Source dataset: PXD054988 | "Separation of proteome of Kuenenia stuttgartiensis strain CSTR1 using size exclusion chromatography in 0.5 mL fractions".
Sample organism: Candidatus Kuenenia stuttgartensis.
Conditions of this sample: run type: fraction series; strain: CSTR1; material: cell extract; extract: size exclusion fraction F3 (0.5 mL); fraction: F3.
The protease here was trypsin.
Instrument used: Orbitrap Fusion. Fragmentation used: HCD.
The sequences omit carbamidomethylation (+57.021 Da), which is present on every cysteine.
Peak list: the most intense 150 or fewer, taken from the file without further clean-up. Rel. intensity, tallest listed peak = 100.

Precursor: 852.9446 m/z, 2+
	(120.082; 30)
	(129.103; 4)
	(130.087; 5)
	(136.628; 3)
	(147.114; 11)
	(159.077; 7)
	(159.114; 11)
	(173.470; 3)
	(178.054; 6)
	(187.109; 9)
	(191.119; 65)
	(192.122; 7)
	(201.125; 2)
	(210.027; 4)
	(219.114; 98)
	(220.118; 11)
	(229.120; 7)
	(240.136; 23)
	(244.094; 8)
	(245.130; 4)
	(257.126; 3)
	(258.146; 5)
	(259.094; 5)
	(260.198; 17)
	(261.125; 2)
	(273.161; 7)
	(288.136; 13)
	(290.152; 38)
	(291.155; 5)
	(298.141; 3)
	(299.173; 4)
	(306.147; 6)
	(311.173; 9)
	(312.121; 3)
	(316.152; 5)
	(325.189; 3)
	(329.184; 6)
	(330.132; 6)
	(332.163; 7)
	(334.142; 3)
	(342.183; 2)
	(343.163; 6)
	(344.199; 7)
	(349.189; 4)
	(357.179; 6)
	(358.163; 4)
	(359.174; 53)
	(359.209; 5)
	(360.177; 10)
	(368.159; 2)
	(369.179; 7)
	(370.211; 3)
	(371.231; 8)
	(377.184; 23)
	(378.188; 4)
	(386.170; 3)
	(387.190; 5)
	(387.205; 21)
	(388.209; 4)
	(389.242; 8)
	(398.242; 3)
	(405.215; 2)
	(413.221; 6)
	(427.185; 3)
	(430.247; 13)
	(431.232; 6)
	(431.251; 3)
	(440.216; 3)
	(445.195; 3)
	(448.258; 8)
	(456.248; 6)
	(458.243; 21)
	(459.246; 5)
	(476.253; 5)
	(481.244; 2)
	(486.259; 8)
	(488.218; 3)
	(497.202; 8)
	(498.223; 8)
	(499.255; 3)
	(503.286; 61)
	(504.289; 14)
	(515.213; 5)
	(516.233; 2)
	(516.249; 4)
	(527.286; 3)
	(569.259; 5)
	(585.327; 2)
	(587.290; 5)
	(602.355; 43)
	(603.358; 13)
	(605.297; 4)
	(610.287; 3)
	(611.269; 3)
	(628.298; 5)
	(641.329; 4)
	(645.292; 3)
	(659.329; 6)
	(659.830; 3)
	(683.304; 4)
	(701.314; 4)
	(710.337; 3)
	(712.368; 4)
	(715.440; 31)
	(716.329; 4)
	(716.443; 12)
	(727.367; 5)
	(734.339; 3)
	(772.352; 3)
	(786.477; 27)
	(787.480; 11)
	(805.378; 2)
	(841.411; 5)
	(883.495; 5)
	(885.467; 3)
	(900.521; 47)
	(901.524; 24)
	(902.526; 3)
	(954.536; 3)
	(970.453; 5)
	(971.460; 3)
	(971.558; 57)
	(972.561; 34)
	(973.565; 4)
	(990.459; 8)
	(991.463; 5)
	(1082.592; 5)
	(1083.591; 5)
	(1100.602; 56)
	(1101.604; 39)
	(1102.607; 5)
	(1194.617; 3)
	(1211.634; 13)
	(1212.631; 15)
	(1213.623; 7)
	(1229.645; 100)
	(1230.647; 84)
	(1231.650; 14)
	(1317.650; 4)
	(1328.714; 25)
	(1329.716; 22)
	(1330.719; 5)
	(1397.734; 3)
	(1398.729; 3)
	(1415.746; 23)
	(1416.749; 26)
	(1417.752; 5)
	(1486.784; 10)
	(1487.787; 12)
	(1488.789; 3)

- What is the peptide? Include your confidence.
  AFASVEEANALVNEIK (99%)

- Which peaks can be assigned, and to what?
  y11 = 1229.65 | b2 = 219.11 | y11 13C = 1230.65 | a2 = 191.12 | y4 = 503.29 | y9 = 971.56 | y10 = 1100.60 | b4-H2O = 359.17 | y8 = 900.52 | y5 = 602.36 | y10 13C = 1101.60 | b3 = 290.15 | y9 13C = 972.56 | y6 = 715.44 | imm F = 120.08 | y7 = 786.48 | y13 13C = 1416.75 | y12 = 1328.71 | y8 13C = 901.52 | y13 = 1415.75 | b4 = 377.18 | int. ASV-H2O = 240.14 | y12 13C = 1329.72 | b5-H2O = 458.24 | y2 = 260.20 | y11-H2O 13C = 1212.63 | y11 13C2 = 1231.65 | y4 13C = 504.29 | int. FAS-H2O = 288.14 | y11-H2O = 1211.63 | y5 13C = 603.36 | y14 13C = 1487.79 | y6 13C = 716.44 | y1 = 147.11 | int. SV-CO = 159.11 | b2 13C = 220.12 | y7 13C = 787.48 | y14 = 1486.78 | b4-H2O 13C = 360.18 | int. SV = 187.11 | a5 = 448.26 | int. NE = 244.09 | y3-H2O = 371.23 | y4-NH3 = 486.26 | y3 = 389.24 | b10 = 990.46 | int. AS = 159.08 | a2 13C = 192.12 | int. VE = 229.12 | int. FAS = 306.15 | int. NEI = 357.18 | int. EEA = 330.13 | int. VNE = 343.16 | int. LVNE = 456.25 | int. ASV = 258.15 | int. ASVE = 387.19 | y10 13C2 = 1102.61 | b5-H2O 13C = 459.25 | int. EE = 259.09 | y10-H2O 13C = 1083.59 | b6-H2O = 587.29 | int. SVE = 316.15 | y1-NH3 = 130.09 | y10-H2O = 1082.59 | b5 = 476.25 | y12 13C2 = 1330.72 | y13 13C2 = 1417.75 | y8-NH3 = 883.50 | b3 13C = 291.16 | b10 13C = 991.46 | b7-H2O = 716.33 | b4 13C = 378.19 | int. NAL = 299.17 | y1-H2O = 129.10 | a4 = 349.19 | b6 = 605.30 | y9 13C2 = 973.57 | int. VEE = 358.16 | y13-NH3 = 1398.73 | b7 = 734.34 | int. SVEE = 445.20 | y8 13C2 = 902.53 | y9-NH3 = 954.54 | int. EANA = 386.17 | int. EEA-H2O = 312.12 | y14 13C2 = 1488.79 | int. ANA = 257.13 | int. ANAL = 370.21 | int. NALV = 398.24 | int. SVE-H2O = 298.14 | y13-H2O = 1397.73 | int. FASV = 405.22 | b8 = 805.38 | y5-NH3 = 585.33 | int. VE-CO = 201.13

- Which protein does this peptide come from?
  Uncharacterized protein (KsCSTR_14590, Q1Q1C8, Kuenenia stuttgartiensis), residues 62 to 77.

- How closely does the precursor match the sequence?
  Calculation gives m/z 852.9438, hence an error of +1.0 ppm.

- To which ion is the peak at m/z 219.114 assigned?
  The peak at m/z 219.114 comes from b2, that is, the first 2 residues (AF), charge 1+.